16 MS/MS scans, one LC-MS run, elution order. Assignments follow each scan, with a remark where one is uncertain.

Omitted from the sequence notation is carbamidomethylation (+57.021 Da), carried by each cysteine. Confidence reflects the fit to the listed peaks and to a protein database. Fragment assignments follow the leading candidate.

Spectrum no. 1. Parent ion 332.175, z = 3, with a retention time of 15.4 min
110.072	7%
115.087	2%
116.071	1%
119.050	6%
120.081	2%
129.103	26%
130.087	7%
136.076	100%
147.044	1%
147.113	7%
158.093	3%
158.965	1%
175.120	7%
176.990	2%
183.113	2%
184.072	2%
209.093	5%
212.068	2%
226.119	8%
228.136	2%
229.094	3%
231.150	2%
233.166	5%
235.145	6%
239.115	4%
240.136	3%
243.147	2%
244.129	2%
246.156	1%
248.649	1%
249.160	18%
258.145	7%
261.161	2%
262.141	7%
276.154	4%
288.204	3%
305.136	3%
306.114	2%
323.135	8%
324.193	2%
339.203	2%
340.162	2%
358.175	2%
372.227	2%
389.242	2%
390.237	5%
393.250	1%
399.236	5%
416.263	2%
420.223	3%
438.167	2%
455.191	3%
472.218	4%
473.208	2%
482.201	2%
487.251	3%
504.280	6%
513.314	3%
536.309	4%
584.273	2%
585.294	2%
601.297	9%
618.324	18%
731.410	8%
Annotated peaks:
- 175.120: y1
- 288.204: y2
- 416.263: y3
- 513.314: y4
- 239.115: b2
- 482.201: b4
- 158.093: y1-NH3
- 399.236: y3-NH3
- 248.649: y4-NH3(2+)
- 420.223: y7-H2O(2+)
- 110.072: imm H
Peptide matches: {"HTQDPQLR": 0.90}
Likely co-fragmented peptide: VYLNNKDK [z=3] - y1 147.113, y2 262.141, y3 390.237, y4 504.280, y5 618.324, y6 731.410

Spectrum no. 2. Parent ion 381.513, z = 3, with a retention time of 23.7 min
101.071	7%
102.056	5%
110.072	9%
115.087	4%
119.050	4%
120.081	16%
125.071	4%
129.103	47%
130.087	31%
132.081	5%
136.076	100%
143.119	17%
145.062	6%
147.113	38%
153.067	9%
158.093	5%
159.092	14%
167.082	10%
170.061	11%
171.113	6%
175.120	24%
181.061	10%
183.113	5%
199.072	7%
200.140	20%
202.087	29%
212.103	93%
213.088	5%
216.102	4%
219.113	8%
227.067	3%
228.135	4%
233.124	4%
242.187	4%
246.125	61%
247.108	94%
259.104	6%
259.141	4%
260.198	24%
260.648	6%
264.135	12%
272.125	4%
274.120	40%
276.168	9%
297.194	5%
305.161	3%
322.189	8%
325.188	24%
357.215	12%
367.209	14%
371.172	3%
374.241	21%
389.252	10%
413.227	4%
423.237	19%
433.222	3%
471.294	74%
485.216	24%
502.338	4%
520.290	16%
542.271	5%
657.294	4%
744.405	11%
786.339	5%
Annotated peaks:
- 175.120: y1
- 276.168: y2
- 413.227: y3
- 542.271: y4
- 657.294: y5
- 786.339: y6
- 171.113: b2
- 158.093: y1-NH3
- 259.141: y2-NH3
- 143.119: a2
- 102.056: imm E
- 110.072: imm H
- 159.092: imm W
Peptide matches: {"AVWEDEHTR": 0.90}

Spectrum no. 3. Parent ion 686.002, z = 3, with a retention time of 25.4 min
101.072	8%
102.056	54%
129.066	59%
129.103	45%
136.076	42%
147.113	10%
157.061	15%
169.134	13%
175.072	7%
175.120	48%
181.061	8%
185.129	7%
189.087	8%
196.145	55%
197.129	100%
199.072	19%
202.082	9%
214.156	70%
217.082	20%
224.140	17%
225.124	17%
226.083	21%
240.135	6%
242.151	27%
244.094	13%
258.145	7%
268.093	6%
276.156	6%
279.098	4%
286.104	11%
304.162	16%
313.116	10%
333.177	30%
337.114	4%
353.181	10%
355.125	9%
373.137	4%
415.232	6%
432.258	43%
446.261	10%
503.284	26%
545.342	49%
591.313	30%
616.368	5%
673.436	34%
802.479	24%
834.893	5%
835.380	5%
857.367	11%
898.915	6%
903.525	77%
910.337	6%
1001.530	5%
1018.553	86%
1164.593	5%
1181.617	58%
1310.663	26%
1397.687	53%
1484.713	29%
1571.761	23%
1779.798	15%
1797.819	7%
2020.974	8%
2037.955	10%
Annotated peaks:
- 175.120: y1
- 304.162: y2
- 432.258: y3
- 545.342: y4
- 673.436: y5
- 802.479: y6
- 903.525: y7
- 1018.553: y8
- 1181.617: y9
- 591.313: y9(2+)
- 1310.663: y10
- 1397.687: y11
- 1484.713: y12
- 1571.761: y13
- 242.151: b2
- 415.232: y3-NH3
- 1001.530: y8-NH3
- 1164.593: y9-NH3
- 834.893: y14-NH3(2+)
- 1797.819: y15-NH3
- 898.915: y15-H2O(2+)
- 224.140: b2-H2O
- 225.124: b2-NH3
- 353.181: b3-H2O
- 857.367: b8-H2O
- 101.072: a1
- 214.156: a2
- 157.061: internal SS-H2O
- 175.072: internal SS
- 189.087: internal SE-CO
- 199.072: internal SE-H2O
- 202.082: internal NS
- 217.082: internal SE
- 226.083: internal EN-H2O
- 240.135: internal EK-H2O
- 244.094: internal EN
- 258.145: internal EK
- 279.098: internal YD
- 102.056: imm E
- 136.076: imm Y
Peptide matches: {"QIENSSSEYDTEKLKER": 0.99}

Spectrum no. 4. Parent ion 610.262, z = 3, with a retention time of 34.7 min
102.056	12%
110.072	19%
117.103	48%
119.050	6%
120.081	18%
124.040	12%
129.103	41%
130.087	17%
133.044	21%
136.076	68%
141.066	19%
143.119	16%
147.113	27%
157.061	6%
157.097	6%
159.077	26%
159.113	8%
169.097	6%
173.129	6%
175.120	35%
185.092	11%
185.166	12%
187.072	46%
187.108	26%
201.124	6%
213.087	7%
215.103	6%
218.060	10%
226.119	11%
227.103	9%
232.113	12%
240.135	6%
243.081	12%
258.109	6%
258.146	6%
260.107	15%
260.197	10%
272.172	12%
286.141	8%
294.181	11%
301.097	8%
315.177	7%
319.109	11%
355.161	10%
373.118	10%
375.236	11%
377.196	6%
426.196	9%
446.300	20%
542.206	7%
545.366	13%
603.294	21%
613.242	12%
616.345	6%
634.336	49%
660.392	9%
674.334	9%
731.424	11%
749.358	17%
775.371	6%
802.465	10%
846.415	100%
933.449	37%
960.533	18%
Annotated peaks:
- 175.120: y1
- 377.196: y3
- 603.294: y5
- 674.334: y6
- 775.371: y7
- 542.206: b5
- 613.242: b6
- 102.056: imm E
- 110.072: imm H
- 136.076: imm Y
Peptide matches: {"HEAGM(ox)AYDYTAPEMAR": 0.90}
Likely co-fragmented peptide: VCGTAADVSVIK [z=2] - y1 147.113, b2 260.107, y2 260.197, y4 446.300, y5 545.366, y6 660.392, y8 802.465, y10 960.533

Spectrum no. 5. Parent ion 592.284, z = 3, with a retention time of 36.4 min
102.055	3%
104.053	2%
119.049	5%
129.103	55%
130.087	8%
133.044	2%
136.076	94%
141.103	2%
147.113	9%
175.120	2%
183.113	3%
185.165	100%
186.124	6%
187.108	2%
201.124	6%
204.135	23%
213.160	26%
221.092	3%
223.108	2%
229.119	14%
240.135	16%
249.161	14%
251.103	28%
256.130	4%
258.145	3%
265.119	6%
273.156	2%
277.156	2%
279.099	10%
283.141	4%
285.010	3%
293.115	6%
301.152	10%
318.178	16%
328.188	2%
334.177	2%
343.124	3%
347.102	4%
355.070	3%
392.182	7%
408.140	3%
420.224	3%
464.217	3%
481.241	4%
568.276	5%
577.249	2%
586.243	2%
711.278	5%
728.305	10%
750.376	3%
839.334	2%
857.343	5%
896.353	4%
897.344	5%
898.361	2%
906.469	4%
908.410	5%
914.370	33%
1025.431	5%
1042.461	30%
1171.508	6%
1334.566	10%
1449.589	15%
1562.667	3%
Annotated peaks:
- 147.113: y1
- 204.135: y2
- 318.178: y3
- 481.241: y4
- 568.276: y5
- 728.305: y6
- 857.343: y7
- 914.370: y8
- 1042.461: y9
- 1171.508: y10
- 1334.566: y11
- 1449.589: y12
- 1562.667: y13
- 213.160: b2
- 129.103: y1-H2O
- 130.087: y1-NH3
- 186.124: y2-H2O
- 187.108: y2-NH3
- 301.152: y3-NH3
- 464.217: y4-NH3
- 711.278: y6-NH3
- 839.334: y7-H2O
- 896.353: y8-H2O
- 897.344: y8-NH3
- 1025.431: y9-NH3
- 577.249: y10-H2O(2+)
- 185.165: a2
- 201.124: internal ID-CO
- 223.108: internal SY-CO
- 229.119: internal ID
- 240.135: internal EK-H2O
- 251.103: internal SY
- 258.145: internal EK
- 265.119: internal YE-CO
- 279.099: internal DY
- 293.115: internal YE
- 328.188: internal VID
- 347.102: internal GEC
- 392.182: internal IDY
- 408.140: internal DYE
- 102.055: imm E
- 133.044: imm C(cam)
- 136.076: imm Y
Peptide matches: {"LVIDYEKGECSYNGK": 0.99}

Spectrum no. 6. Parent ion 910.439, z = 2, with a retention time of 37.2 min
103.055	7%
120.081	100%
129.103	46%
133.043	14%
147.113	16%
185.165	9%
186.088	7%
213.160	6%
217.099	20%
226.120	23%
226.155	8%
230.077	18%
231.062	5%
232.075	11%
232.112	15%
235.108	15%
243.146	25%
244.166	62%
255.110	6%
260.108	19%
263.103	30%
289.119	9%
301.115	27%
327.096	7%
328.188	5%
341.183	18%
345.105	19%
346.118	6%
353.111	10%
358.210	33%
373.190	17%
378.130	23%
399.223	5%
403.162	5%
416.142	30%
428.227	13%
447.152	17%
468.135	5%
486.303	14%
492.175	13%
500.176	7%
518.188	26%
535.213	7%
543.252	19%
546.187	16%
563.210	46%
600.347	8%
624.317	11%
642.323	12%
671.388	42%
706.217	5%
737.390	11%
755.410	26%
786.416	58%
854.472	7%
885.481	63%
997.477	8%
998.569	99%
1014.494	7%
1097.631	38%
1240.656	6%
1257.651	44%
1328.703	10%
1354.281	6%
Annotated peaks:
- 147.113: y1
- 244.166: y2
- 358.210: y3
- 486.303: y4
- 600.347: y5
- 671.388: y6
- 786.416: y7
- 885.481: y8
- 998.569: y9
- 1097.631: y10
- 1257.651: y11
- 1328.703: y12
- 263.103: b2
- 378.130: b3
- 492.175: b4
- 563.210: b5
- 129.103: y1-H2O
- 226.155: y2-H2O
- 341.183: y3-NH3
- 546.187: b5-NH3
- 706.217: b6-NH3
- 235.108: a2
- 535.213: a5
- 185.165: internal VL-CO
- 186.088: internal NA
- 213.160: internal VL
- 230.077: internal DN
- 231.062: internal DD
- 232.075: internal AC
- 232.112: internal CV-CO
- 243.146: internal NK
- 260.108: internal CV
- 301.115: internal DNA
- 328.188: internal LVD
- 345.105: internal DDN
- 346.118: internal NAC
- 373.190: internal CVL
- 399.223: internal LVDA
- 416.142: internal DDNA
- 428.227: internal ANKN
- 120.081: imm F
- 133.043: imm C(cam)
Peptide matches: {"FDDNACVLVDANKNPK": 0.99}

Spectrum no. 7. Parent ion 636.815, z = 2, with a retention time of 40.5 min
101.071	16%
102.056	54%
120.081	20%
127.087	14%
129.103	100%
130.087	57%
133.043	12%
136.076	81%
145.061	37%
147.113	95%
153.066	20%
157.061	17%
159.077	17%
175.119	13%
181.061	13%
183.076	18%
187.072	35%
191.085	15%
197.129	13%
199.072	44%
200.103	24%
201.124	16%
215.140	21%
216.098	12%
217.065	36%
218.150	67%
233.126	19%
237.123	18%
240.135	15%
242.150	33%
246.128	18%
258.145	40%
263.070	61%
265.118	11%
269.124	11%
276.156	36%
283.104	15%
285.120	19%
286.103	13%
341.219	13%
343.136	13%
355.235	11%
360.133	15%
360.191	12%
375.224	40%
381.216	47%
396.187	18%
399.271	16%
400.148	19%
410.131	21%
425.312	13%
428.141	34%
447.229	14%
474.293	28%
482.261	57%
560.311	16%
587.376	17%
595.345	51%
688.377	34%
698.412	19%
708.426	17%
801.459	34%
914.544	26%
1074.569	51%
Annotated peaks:
- 147.113: y1
- 218.150: y2
- 381.216: y3
- 482.261: y4
- 595.345: y5
- 708.426: y6
- 263.070: b2
- 129.103: y1-H2O
- 130.087: y1-NH3
- 201.124: y2-NH3
- 199.072: b2-CH4SO
- 286.103: b3-CH4SO
- 400.148: b4-CH4SO
- 136.076: imm Y
Peptide matches: {"M(ox)DSNTILTYAK": 0.99}

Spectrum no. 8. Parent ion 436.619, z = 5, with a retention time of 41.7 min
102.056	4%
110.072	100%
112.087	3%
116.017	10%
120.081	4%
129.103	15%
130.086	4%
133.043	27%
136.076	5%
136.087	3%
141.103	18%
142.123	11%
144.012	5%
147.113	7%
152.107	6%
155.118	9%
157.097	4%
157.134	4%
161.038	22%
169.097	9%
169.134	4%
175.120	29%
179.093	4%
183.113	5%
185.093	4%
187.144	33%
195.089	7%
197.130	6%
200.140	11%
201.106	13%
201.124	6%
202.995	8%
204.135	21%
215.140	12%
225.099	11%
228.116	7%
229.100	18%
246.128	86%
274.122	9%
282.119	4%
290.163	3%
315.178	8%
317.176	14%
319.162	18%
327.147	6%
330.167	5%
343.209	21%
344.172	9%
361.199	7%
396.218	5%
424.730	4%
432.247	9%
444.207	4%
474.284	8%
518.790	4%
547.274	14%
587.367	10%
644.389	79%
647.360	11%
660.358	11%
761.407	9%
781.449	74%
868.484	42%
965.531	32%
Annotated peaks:
- 175.120: y1
- 343.209: y3
- 444.207: b4
- 868.484: b8
- 185.093: b3-H2O(2+)
- 319.162: b6-NH3(2+)
- 102.056: imm E
- 110.072: imm H
- 112.087: imm R-NH3
- 136.076: imm Y
Peptide matches: {"KEEGPITLHYWTHEDPAR": 0.60, "something unlisted": 0.40}
Likely co-fragmented peptide: CIAPSHGLIWR [z=3] - b2 274.122, y2 361.199, y3 474.284, y4 587.367, y5 644.389, y6 781.449, y8 965.531

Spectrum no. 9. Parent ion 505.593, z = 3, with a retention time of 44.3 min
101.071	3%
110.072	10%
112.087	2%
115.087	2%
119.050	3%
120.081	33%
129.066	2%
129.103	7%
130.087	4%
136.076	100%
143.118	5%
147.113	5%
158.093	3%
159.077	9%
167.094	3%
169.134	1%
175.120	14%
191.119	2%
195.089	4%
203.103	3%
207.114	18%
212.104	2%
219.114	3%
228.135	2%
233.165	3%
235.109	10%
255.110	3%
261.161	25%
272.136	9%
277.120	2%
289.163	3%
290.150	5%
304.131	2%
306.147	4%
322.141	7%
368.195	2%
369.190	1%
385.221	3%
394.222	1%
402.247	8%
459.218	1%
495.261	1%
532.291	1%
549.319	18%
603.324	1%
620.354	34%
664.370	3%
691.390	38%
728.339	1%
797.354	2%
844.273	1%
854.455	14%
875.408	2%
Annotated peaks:
- 147.113: y1
- 495.261: y5
- 129.066: b2
- 129.103: y1-H2O
- 130.087: y1-NH3
- 101.071: a2
- 158.093: a3
- 110.072: imm H
- 120.081: imm F
Peptide matches: {"AGGLGHLIGDEGSGFK": 0.60, "something unlisted": 0.40}

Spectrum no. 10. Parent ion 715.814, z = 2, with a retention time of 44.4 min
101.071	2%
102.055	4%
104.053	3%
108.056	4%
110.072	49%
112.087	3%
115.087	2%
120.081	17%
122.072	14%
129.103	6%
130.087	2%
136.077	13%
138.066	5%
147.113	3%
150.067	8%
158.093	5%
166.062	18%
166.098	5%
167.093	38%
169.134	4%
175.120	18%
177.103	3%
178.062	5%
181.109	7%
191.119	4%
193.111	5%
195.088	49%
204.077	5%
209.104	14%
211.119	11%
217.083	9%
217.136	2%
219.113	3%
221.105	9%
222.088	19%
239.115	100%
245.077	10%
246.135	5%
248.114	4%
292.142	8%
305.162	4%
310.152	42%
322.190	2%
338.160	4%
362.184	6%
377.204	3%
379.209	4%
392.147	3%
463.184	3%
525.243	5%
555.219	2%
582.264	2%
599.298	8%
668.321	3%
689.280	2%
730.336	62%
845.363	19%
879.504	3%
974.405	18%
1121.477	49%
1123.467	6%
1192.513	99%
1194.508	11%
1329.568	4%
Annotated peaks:
- 175.120: y1
- 322.190: y2
- 379.209: y3
- 599.298: y5
- 730.336: y6
- 845.363: y7
- 974.405: y8
- 1121.477: y9
- 1192.513: y10
- 1329.568: y11
- 239.115: b2
- 310.152: b3
- 555.219: b10(2+)
- 158.093: y1-NH3
- 305.162: y2-NH3
- 362.184: y3-NH3
- 525.243: y4-NH3
- 582.264: y5-NH3
- 221.105: b2-H2O
- 292.142: b3-H2O
- 211.119: a2
- 181.109: internal HA-CO
- 191.119: internal AF-CO
- 209.104: internal HA
- 217.083: internal ED-CO
- 219.113: internal AF
- 245.077: internal ED
- 392.147: internal FED
- 463.184: internal AFED
- 102.055: imm E
- 104.053: imm M
- 110.072: imm H
- 112.087: imm R-NH3
- 120.081: imm F
- 136.077: imm Y
Peptide matches: {"THAFEDMGYGFR": 0.99}

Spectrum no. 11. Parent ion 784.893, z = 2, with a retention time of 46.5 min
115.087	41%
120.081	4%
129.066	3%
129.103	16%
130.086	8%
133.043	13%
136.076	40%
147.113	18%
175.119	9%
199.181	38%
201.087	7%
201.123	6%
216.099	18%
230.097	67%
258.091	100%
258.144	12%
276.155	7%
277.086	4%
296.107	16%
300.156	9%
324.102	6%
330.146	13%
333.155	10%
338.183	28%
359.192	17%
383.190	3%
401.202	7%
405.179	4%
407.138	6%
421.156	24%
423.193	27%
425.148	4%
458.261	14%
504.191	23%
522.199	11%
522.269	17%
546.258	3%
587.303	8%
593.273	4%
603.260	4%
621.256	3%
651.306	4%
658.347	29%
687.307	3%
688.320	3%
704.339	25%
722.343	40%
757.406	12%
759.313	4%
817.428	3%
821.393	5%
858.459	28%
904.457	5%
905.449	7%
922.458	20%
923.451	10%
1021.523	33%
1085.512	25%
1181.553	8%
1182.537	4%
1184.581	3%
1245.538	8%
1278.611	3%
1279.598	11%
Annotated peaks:
- 147.113: y1
- 276.155: y2
- 423.193: y3
- 522.269: y4
- 651.306: y5
- 722.343: y6
- 922.458: y8
- 1085.512: y9
- 1245.538: y10
- 129.103: y1-H2O
- 130.086: y1-NH3
- 258.144: y2-H2O
- 359.192: y3-CH4SO
- 405.179: y3-H2O
- 458.261: y4-CH4SO
- 587.303: y5-CH4SO
- 658.347: y6-CH4SO
- 704.339: y6-H2O
- 757.406: y7-CH4SO
- 858.459: y8-CH4SO
- 904.457: y8-H2O
- 1021.523: y9-CH4SO
- 1181.553: y10-CH4SO
- 1278.611: y11-CH4SO
- 199.181: a2
- 300.156: internal VAE
- 401.202: internal TVAE
- 407.138: internal CYT-H2O
- 421.156: internal PCY
- 425.148: internal CYT
- 133.043: imm C(cam)
- 136.076: imm Y
Peptide matches: {"ILPCYTVAEVM(ox)EK": 0.99}

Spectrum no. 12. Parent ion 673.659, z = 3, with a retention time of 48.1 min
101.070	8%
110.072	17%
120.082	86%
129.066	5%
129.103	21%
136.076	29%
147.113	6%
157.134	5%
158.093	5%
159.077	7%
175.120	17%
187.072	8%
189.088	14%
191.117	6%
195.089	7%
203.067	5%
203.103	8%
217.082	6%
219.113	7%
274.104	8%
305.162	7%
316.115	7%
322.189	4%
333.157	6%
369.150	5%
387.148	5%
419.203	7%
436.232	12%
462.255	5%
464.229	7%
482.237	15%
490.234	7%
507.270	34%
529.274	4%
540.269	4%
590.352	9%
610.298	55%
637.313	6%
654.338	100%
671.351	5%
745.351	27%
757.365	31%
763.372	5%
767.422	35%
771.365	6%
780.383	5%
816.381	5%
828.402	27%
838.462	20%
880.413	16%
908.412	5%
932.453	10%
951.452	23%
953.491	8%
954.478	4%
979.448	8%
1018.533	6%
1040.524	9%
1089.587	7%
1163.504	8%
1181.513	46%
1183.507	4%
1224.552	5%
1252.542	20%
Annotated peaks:
- 175.120: y1
- 322.189: y2
- 436.232: y3
- 507.270: y4
- 654.338: y5
- 767.422: y6
- 838.462: y7
- 953.491: y8
- 1040.524: y9
- 217.082: b2
- 745.351: b6
- 908.412: b7
- 979.448: b8
- 490.234: b8(2+)
- 1181.513: b10
- 1252.542: b11
- 158.093: y1-NH3
- 305.162: y2-NH3
- 419.203: y3-NH3
- 637.313: y5-NH3
- 1163.504: b10-H2O
- 189.088: a2
- 951.452: a8
- 1224.552: a11
- 159.077: internal AS
- 187.072: internal DA
- 191.117: internal FA-CO
- 203.067: internal SD
- 219.113: internal FA
- 274.104: internal ASD
- 333.157: internal FAN
- 529.274: internal KRED
- 120.082: imm F
- 136.076: imm Y
Peptide matches: {"SEKREDYASDAIFANFR": 0.99}
Likely co-fragmented peptide: HGSSIQFAVAGEEIKDLSK [z=3] - y1 147.113, b2 195.089, y4 462.255, b5 482.237, y5 590.352, b6 610.298, b7 757.365, b8 828.402, y10 1089.587

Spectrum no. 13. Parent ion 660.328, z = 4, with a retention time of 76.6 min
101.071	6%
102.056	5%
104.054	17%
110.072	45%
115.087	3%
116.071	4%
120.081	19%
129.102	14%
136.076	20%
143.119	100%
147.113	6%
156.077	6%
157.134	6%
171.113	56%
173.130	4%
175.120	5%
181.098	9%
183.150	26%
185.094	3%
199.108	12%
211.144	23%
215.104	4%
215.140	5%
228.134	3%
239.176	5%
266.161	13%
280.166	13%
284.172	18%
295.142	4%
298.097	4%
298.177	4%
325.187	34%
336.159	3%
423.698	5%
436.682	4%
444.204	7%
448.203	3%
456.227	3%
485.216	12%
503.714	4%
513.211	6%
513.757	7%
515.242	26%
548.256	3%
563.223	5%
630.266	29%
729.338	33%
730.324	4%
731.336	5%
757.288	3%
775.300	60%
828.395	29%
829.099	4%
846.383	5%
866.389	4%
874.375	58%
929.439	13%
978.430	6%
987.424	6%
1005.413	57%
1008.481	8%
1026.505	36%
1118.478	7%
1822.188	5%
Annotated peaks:
- 147.113: y1
- 284.172: y2
- 444.204: y3
- 515.242: y4
- 630.266: y5
- 729.338: y6
- 1026.505: y9
- 513.757: y9(2+)
- 171.113: b2
- 129.102: y1-H2O
- 266.161: y2-H2O
- 456.227: y8-H2O(2+)
- 143.119: a2
- 181.098: internal PT-H2O
- 183.150: internal LP-CO
- 199.108: internal PT
- 211.144: internal LP
- 215.104: internal DV
- 228.134: internal LN
- 280.166: internal PTV-H2O
- 298.097: internal CH
- 298.177: internal PTV
- 325.187: internal PLN
- 513.211: internal PDYH
- 563.223: internal DYHF
- 104.054: imm M
- 110.072: imm H
- 120.081: imm F
- 136.076: imm Y
Peptide matches: {"GLLPDYHFDVMPLNPTVVDACHK": 0.90}

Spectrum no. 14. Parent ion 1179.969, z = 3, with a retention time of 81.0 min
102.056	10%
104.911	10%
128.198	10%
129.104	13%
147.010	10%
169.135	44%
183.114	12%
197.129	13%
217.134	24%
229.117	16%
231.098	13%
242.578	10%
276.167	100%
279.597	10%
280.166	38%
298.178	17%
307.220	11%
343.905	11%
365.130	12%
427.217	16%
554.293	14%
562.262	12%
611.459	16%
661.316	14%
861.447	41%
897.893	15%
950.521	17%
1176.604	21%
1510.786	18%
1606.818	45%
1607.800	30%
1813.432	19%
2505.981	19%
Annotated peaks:
- 276.167: y2
- 562.262: y5
- 661.316: y6
- 861.447: y8
- 1176.604: y11
- 1606.818: y15
- 229.117: b2
- 102.056: a1
- 298.178: a3
- 169.135: internal VP-CO
- 197.129: internal VP
- 231.098: internal TE
- 427.217: internal PVTE
Peptide matches: {"EVPVTVTTTHIPVTEITLPFGETTISLVNGDTR": 0.60, "something unlisted": 0.40}

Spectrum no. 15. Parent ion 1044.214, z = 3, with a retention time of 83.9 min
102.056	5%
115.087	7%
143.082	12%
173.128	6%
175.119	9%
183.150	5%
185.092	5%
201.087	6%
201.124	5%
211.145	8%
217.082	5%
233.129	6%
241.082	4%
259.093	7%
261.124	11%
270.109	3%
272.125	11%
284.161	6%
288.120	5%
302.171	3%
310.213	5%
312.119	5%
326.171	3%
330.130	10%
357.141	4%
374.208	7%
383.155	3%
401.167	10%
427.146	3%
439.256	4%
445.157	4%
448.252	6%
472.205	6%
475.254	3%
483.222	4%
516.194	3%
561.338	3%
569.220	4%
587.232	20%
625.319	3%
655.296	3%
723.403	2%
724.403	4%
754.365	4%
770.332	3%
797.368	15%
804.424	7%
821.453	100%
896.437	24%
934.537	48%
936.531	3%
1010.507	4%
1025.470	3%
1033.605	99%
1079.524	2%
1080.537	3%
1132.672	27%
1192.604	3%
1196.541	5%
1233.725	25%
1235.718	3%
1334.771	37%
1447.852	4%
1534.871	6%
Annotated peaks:
- 175.119: y1
- 448.252: y4
- 561.338: y5
- 724.403: y6
- 821.453: y7
- 934.537: y8
- 1033.605: y9
- 1132.672: y10
- 1233.725: y11
- 1334.771: y12
- 1447.852: y13
- 143.082: b2
- 272.125: b3
- 401.167: b4
- 472.205: b5
- 587.232: b6
- 797.368: b8
- 896.437: b9
- 1025.470: b10
- 1196.541: b12
- 804.424: y7-NH3
- 383.155: b4-H2O
- 569.220: b6-H2O
- 115.087: a2
- 173.128: internal LS-CO
- 183.150: internal PL-CO
- 201.087: internal AE
- 201.124: internal LS
- 211.145: internal PL
- 217.082: internal SE
- 233.129: internal PY-CO
- 241.082: internal EE-H2O
- 259.093: internal EE
- 261.124: internal PY
- 270.109: internal SEA-H2O
- 284.161: internal SIT-H2O
- 288.120: internal SEA
- 302.171: internal SIT
- 310.213: internal PLV
- 312.119: internal AEE-H2O
- 326.171: internal DPL
- 330.130: internal AEE
- 374.208: internal LPY
- 439.256: internal PLVE
- 445.157: internal EEAD
- 475.254: internal PYIT
- 102.056: imm E
Peptide matches: {"AAEEADPLVENGLSEASITTVVLPYITTAR": 0.99}

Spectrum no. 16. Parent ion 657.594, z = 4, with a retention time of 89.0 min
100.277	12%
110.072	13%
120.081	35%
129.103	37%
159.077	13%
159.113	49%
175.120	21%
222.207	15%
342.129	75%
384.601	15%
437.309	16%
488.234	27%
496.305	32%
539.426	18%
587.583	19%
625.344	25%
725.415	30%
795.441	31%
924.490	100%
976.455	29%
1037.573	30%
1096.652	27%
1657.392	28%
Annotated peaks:
- 175.120: y1
- 496.305: y4
- 625.344: y5
- 795.441: y7
- 924.490: y8
- 1037.573: y9
- 159.113: a2
- 159.077: internal TG
- 342.129: internal PED
- 110.072: imm H
Peptide matches: {"VSTGGTPQAHSLPEDIIEAVEHAIR": 0.90}

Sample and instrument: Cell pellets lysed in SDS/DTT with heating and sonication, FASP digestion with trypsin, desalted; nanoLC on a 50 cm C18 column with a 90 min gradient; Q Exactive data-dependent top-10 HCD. Sample conditions: material: cell pellet. Protease for the digest: trypsin. Mass spectrometer: Q Exactive.